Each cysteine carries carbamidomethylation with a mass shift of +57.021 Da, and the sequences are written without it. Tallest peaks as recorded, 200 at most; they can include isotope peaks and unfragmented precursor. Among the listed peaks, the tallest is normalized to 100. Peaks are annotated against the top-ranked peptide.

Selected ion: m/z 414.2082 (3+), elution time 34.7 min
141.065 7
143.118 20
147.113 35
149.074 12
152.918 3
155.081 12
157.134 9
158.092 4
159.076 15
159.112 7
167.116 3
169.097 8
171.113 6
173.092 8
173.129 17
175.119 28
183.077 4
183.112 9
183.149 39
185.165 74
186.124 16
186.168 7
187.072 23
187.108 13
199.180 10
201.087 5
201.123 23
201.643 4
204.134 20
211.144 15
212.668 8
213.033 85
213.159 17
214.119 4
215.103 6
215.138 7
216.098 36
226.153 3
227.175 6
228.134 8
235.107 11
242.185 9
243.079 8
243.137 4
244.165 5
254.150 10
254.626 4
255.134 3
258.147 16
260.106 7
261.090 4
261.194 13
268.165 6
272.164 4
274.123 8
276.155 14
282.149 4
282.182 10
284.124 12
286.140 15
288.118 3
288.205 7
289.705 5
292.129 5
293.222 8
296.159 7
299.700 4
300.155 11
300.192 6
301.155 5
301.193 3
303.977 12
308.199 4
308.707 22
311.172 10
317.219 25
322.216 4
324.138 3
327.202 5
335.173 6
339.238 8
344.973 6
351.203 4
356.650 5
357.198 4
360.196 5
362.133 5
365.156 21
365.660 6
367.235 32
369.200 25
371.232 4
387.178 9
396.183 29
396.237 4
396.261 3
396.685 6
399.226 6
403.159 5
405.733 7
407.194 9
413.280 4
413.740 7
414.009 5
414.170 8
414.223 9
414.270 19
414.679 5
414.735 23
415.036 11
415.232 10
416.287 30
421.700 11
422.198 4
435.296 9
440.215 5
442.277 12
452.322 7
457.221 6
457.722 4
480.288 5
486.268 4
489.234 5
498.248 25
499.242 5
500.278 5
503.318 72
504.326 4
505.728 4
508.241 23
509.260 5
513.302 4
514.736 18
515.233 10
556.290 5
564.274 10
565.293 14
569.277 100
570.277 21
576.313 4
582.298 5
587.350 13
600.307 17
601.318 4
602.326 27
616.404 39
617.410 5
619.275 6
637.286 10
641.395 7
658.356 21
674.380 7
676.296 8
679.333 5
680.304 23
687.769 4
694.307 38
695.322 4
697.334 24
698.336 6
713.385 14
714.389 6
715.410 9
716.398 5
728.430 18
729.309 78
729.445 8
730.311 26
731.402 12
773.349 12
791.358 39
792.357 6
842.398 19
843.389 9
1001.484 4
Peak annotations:
| m/z | ion |
|---|---|
| 175.12 | y1 |
| 369.20 | y3 |
| 498.25 | y4 |
| 569.28 | y5 |
| 729.31 | y6 |
| 365.16 | y6^2 |
| 842.40 | y7 |
| 421.70 | y7^2 |
| 457.22 | y8^2 |
| 514.74 | y9^2 |
| 564.27 | y10^2 |
| 213.16 | b2 |
| 399.23 | b4 |
| 158.09 | y1-NH3 |
| 356.65 | y6-NH3^2 |
| 505.73 | y9-H2O^2 |
| 185.17 | a2 |
| 300.19 | a3 |
| 371.23 | a4 |
| 286.14 | int. VDA |
| 300.16 | int. DAL |
| 186.17 | a2+i |
| 301.16 | int. DAL+i |
| 365.66 | y6^2+i |
| 422.20 | y7^2+i |
| 457.72 | y8^2+i |
| 515.23 | y9^2+i |
| 570.28 | y5+i |
| 730.31 | y6+i |
Peptide: LVDALCAEGHR
How sure: firm
Elemental formula: C51H85N17O17S | Theoretical neutral mass: 1239.6030 Da | Explained intensity: 26% | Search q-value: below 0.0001 | Species: Bos taurus | Observed mass: 1239.603 Da

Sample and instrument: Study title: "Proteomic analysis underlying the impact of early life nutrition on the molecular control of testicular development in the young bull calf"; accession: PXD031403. Organism(s): Bos taurus. Conditions of this sample: material: testes parenchyma. The protease here was trypsin. The instrument in this experiment was Q Exactive; ions were fragmented by HCD.